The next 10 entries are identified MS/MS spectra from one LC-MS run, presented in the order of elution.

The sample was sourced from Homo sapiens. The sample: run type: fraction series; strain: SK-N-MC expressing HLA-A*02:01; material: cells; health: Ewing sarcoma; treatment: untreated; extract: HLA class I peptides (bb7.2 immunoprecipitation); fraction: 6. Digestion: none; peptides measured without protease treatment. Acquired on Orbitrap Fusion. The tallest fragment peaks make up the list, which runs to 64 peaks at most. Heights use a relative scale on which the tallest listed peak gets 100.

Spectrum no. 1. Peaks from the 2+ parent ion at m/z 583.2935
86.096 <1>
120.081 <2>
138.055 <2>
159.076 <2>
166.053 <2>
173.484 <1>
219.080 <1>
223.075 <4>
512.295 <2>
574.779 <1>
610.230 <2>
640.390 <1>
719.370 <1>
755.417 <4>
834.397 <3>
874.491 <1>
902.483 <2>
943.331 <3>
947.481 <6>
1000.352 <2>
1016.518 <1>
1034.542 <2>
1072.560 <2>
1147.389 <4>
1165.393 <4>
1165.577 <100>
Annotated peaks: 86.096 (immonium L/I), 120.081 (immonium F), 512.295 (b5), 574.779 (precursor-NH3²⁺), 640.390 (b6), 755.417 (b7), 874.491 (a8), 902.483 (b8), 1165.577 (precursor)
Sequence: RLQGGKDFNM (fairly high)
Modifications: none | Backbone bonds with an ion: 4 of 9 | Order not shown by the fragments: R1-G5, N9-M10

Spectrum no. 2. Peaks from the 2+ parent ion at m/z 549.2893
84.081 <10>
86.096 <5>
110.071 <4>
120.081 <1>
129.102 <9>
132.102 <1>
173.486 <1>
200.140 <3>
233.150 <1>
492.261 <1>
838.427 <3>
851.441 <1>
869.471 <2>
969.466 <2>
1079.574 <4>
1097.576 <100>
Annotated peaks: 84.081 (immonium K-NH3), 86.096 (immonium L/I), 120.081 (immonium F), 132.102 (y1), 233.150 (y2), 838.427 (y7), 969.466 (y8)
Sequence: KMFTKNDTL (fairly high)
Modifications: none | Backbone bonds with an ion: 4 of 8 | Order not shown by the fragments: F3-D7

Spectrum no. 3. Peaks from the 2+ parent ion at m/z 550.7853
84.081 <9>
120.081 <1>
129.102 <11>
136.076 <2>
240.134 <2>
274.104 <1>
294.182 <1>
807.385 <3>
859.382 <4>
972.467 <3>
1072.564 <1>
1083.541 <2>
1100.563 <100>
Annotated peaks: 84.081 (immonium K-NH3), 120.081 (immonium F), 136.076 (immonium Y), 294.182 (y2), 807.385 (b7), 859.382 (y7), 972.467 (y8), 1100.563 (precursor)
Sequence: KLSGEYEKF (fairly high)
Modifications: none | Backbone bonds with an ion: 3 of 8 | Order not shown by the fragments: S3-E7, K8-F9

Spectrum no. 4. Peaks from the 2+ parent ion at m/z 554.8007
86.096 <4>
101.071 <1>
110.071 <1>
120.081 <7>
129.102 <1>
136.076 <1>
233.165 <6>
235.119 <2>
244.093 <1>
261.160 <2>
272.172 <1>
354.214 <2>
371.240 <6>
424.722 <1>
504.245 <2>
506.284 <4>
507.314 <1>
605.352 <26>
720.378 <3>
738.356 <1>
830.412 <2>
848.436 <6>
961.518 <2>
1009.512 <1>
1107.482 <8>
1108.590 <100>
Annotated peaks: 86.096 (immonium L/I), 101.071 (immonium Q), 110.071 (immonium H), 120.081 (immonium F), 233.165 (a2), 261.160 (b2), 354.214 (y3-NH3), 371.240 (y3), 424.722 (y7²⁺), 504.245 (b4), 605.352 (y5), 720.378 (y6), 738.356 (b6), 848.436 (y7), 961.518 (y8), 1108.590 (precursor)
Sequence: FLQDPHPRV (high)
Modifications: none | Backbone bonds with an ion: 5 of 8 | Order not shown by the fragments: P5-H6, P7-V9

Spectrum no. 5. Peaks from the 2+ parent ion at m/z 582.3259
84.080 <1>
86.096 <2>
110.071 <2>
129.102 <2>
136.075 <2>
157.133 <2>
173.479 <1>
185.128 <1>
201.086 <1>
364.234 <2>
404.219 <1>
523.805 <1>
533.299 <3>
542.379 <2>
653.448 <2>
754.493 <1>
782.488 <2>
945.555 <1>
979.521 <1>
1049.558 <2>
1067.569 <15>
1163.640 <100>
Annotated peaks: 84.080 (immonium K-NH3), 86.096 (immonium L/I), 136.075 (immonium Y), 157.133 (a2), 185.128 (b2), 201.086 (y2-H2O), 653.448 (b6), 754.493 (a7), 782.488 (b7), 945.555 (b8), 979.521 (y8), 1163.640 (precursor)
Sequence: ALARLKEYEA (fairly high)
Modifications: none | Backbone bonds with an ion: 4 of 9 | Order not shown by the fragments: A1-L2, A3-K6, E9-A10

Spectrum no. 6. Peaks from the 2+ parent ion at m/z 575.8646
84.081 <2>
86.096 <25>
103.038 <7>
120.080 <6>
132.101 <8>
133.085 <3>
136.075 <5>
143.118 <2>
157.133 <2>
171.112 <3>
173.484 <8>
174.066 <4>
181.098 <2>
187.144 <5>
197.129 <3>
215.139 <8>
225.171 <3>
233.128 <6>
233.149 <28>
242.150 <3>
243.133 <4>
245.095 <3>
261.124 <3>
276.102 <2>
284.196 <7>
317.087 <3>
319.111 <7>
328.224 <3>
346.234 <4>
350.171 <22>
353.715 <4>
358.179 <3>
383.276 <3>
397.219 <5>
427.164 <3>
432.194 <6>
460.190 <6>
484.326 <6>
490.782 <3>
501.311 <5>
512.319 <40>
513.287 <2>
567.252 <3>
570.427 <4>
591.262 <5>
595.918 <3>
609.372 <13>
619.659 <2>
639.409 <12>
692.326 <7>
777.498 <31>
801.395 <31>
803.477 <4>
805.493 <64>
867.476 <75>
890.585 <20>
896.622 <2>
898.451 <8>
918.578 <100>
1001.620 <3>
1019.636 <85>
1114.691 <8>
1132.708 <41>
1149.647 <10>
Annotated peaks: 86.096 (immonium L/I), 132.101 (y1), 197.129 (internal-PV), 215.139 (y2-H2O), 233.149 (y2), 243.133 (internal-LE), 328.224 (y3-H2O), 346.234 (y3), 353.715 (b6²⁺), 383.276 (b3), 484.326 (a4), 501.311 (b9-H2O²⁺), 512.319 (b4), 609.372 (b5), 639.409 (y6), 777.498 (a7), 805.493 (b7), 890.585 (a8), 918.578 (b8), 1001.620 (b9-H2O)
Sequence: RLLEPPVLTL (high)
Modifications: none | Backbone bonds with an ion: 7 of 9 | Order not shown by the fragments: R1-L3
Likely interfering peptide: QM[Oxidation]PAFPLPYA (2+, m/z 575.79): 276.102 (b2), 350.171 (y3), 591.262 (b5), 801.395 (b7), 898.451 (b8)

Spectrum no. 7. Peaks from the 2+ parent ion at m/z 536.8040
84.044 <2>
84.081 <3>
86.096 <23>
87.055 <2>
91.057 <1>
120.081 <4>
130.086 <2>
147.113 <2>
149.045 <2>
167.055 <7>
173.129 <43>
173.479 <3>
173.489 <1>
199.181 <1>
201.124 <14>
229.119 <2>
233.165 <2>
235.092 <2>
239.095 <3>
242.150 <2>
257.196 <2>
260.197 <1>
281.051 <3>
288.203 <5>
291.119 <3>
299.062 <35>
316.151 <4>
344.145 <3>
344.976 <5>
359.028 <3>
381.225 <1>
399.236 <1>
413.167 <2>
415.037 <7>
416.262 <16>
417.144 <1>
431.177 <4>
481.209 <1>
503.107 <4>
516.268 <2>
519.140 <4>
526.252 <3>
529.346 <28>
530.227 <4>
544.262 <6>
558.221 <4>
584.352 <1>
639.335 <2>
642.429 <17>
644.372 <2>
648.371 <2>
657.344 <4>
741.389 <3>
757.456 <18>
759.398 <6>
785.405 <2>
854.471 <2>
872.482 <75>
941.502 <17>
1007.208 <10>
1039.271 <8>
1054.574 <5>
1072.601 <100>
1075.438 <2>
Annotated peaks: 84.044 (immonium Q-NH3), 86.096 (immonium L/I), 173.129 (a2), 201.124 (b2), 229.119 (internal-LD), 242.150 (internal-LQ), 288.203 (y2), 316.151 (b3), 344.145 (internal-LDD), 399.236 (y3-NH3), 413.167 (b4-H2O), 416.262 (y3), 431.177 (b4), 516.268 (a5), 526.252 (b5-H2O), 529.346 (y4), 544.262 (b5), 639.335 (b6-H2O), 642.429 (y5), 657.344 (b6), 757.456 (y6), 785.405 (b7), 854.471 (y7-H2O), 872.482 (y7), 941.502 (b8), 1072.601 (precursor)
Sequence: SLDDLLQRL (high)
Modifications: none | Backbone bonds with an ion: 7 of 8 | Order not shown by the fragments: S1-L2

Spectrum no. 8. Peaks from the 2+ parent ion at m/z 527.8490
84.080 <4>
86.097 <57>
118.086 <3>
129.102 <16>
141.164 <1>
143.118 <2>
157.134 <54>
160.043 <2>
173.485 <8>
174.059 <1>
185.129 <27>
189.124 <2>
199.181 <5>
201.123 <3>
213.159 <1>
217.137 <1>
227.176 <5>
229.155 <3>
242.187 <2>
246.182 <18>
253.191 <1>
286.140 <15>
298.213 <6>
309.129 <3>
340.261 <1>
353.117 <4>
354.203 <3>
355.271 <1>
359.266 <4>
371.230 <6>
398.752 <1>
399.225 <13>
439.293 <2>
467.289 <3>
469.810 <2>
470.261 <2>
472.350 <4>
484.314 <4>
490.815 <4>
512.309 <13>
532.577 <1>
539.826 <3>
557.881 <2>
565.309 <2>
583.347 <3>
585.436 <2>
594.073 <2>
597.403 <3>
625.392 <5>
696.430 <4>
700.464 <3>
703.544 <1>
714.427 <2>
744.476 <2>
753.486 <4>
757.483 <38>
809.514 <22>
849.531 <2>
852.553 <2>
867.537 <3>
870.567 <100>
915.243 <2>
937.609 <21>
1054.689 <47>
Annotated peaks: 84.080 (immonium K-NH3), 86.097 (immonium L/I), 118.086 (y1), 157.134 (a2), 185.129 (b2), 199.181 (internal-IL-CO), 227.176 (internal-IL), 229.155 (y2-NH3), 242.187 (internal-LK), 246.182 (y2), 286.140 (internal-LGD), 298.213 (b3), 340.261 (internal-ILL), 355.271 (internal-LLK), 359.266 (y3), 399.225 (internal-ILGD), 470.261 (b5), 472.350 (y4), 583.347 (b6), 585.436 (y5), 696.430 (b7), 700.464 (y6), 757.483 (y7), 809.514 (b8), 852.553 (y8-H2O), 870.567 (y8), 937.609 (b9), 1054.689 (precursor)
Sequence: AILGDILLKV (high)
Modifications: none | Backbone bonds with an ion: 8 of 9 | Order not shown by the fragments: A1-I2

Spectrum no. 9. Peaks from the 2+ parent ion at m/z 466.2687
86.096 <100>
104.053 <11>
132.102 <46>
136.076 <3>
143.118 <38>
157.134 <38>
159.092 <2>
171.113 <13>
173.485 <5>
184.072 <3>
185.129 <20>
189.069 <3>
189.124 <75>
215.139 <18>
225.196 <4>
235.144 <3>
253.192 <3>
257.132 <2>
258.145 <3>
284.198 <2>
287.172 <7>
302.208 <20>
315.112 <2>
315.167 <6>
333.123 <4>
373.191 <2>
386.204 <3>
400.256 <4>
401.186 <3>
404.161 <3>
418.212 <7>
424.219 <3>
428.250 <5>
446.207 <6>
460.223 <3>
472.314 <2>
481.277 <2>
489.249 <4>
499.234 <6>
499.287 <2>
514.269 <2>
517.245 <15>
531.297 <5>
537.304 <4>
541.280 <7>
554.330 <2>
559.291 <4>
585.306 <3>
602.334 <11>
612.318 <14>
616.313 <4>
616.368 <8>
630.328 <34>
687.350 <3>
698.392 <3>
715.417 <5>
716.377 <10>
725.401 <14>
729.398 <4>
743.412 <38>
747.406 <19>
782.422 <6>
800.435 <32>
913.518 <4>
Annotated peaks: 86.096 (immonium L/I), 104.053 (immonium M), 132.102 (y1), 157.134 (a2), 171.113 (y2-H2O), 185.129 (b2), 189.069 (internal-MG), 189.124 (y2), 258.145 (internal-SGI), 284.198 (y3-H2O), 302.208 (y3), 315.167 (internal-GSGI), 333.123 (internal-MGSG), 373.191 (b4), 460.223 (b5), 472.314 (y5), 489.249 (a6), 499.234 (b6-H2O), 517.245 (b6), 602.334 (a7), 612.318 (b7-H2O), 616.368 (y7), 630.328 (b7), 715.417 (a8), 725.401 (b8-H2O), 729.398 (y8-H2O), 743.412 (b8), 747.406 (y8), 782.422 (b9-H2O), 800.435 (b9)
Sequence: AIMGSGILGL (high)
Modifications: none | Backbone bonds with an ion: 8 of 9 | Order not shown by the fragments: A1-I2

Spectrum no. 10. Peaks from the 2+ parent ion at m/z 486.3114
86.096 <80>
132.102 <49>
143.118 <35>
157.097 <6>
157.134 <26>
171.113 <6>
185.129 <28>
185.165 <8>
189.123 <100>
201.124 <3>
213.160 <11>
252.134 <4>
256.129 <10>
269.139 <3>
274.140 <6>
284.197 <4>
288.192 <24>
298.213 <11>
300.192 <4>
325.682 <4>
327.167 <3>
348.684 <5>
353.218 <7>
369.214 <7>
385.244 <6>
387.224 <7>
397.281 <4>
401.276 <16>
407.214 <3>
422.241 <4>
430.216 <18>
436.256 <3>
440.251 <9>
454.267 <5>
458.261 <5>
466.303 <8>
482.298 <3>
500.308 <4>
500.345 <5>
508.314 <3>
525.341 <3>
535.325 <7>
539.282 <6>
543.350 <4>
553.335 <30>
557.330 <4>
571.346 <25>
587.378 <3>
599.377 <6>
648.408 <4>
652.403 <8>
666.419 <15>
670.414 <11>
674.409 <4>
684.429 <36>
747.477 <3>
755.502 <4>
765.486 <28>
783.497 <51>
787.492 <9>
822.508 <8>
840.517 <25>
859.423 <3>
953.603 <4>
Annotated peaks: 86.096 (immonium L/I), 132.102 (y1), 157.097 (internal-VG), 157.134 (a2), 171.113 (y2-H2O), 185.129 (b2), 185.165 (internal-VL-CO), 189.123 (y2), 201.124 (internal-LS), 213.160 (internal-VL), 256.129 (internal-SSV-H2O), 274.140 (internal-SSV), 288.192 (y3), 298.213 (b3), 300.192 (internal-SVL), 385.244 (b4), 387.224 (internal-LSSV), 401.276 (y4), 454.267 (b5-H2O), 500.345 (y5), 543.350 (a6), 553.335 (b6-H2O), 571.346 (b6), 587.378 (y6), 666.419 (b7-H2O), 674.409 (y7), 684.429 (b7), 755.502 (a8), 765.486 (b8-H2O), 783.497 (b8), 787.492 (y8), 822.508 (b9-H2O), 840.517 (b9)
Sequence: ALLSSVLVGL (high)
Modifications: none | Backbone bonds with an ion: 8 of 9 | Order not shown by the fragments: A1-L2